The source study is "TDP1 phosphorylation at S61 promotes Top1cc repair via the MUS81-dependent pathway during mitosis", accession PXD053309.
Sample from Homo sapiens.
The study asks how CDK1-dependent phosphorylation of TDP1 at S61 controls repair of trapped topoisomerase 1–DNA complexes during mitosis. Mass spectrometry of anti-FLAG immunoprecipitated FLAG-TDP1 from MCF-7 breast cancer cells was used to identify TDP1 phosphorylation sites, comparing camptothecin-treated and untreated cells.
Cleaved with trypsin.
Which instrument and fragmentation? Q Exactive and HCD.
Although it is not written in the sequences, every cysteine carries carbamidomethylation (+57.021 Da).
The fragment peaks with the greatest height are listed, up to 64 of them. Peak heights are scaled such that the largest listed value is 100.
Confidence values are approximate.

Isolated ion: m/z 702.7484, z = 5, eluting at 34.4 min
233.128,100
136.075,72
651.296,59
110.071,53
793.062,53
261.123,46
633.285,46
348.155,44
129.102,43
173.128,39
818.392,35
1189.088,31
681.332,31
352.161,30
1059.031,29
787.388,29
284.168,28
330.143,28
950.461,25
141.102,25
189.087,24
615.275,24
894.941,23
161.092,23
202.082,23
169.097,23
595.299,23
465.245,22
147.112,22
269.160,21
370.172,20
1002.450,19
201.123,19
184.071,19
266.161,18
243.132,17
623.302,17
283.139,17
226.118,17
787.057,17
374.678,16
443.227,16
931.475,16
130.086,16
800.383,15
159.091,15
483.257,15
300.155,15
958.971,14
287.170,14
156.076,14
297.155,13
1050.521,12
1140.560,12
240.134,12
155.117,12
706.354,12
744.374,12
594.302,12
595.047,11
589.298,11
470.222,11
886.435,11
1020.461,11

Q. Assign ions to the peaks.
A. 147.112: y1+ +K, 284.168: y2+ +H, 594.302: y4+ +YF, 681.332: y5+ +S, 818.392: y6+ +H, 931.475: y7+ +L, 744.374: y11++, 894.941: y14++ +TAE, 958.971: y15++ +Q, 1059.031: y17++ +SI, 706.354: y17+++, 1140.560: y18++ +Y, 1189.088: y19++ +P, 793.062: y19+++, 189.087: b2+ +TS, 651.296: b6+, 1020.461: b11+, 129.102: y1-H2O+, 130.086: y1-NH3+, 266.161: y2-H2O+, 800.383: y6-H2O+, 886.435: y14-NH3++, 950.461: y15-NH3++, 1050.521: y17-NH3++, 470.222: b5-H2O+, 633.285: b6-H2O+, 1002.450: b11-H2O+, 161.092: a2+, 623.302: a6+, 141.102: int. PA-CO, 169.097: int. PA, 173.128: int. SL-CO, 184.071: int. GGS-H2O, 201.123: int. SL, 202.082: int. GGS, 226.118: int. PAG, 233.128: int. YP-CO, 243.132: int. LE, 261.123: int. YP, 283.139: int. PAGG, 300.155: int. LEG, 330.143: int. PYS-H2O, 348.155: int. PYS, 370.172: int. PAGGS, 483.257: int. PAGGSL, 589.298: int. PYSIQ, 110.071: imm. H, 136.075: imm. Y, 159.091: imm. W

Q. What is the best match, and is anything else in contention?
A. TSLEGYPAGGSLPYSIQTAEKQNWLHSYFHK
Est. probability: 0.99
Lower-ranked matches: -

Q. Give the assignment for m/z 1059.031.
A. m/z 1059.031 = y17++; the last 17 residues (SIQTAEKQNWLHSYFHK), charge 2+.

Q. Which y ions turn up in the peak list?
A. y1, y2, y4, y5, y6, y7, y11, y14, y15, y17, y18 and y19.

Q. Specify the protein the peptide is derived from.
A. Tyrosyl-DNA phosphodiesterase 1 (TDP1, Q9NUW8), residues 449 to 479.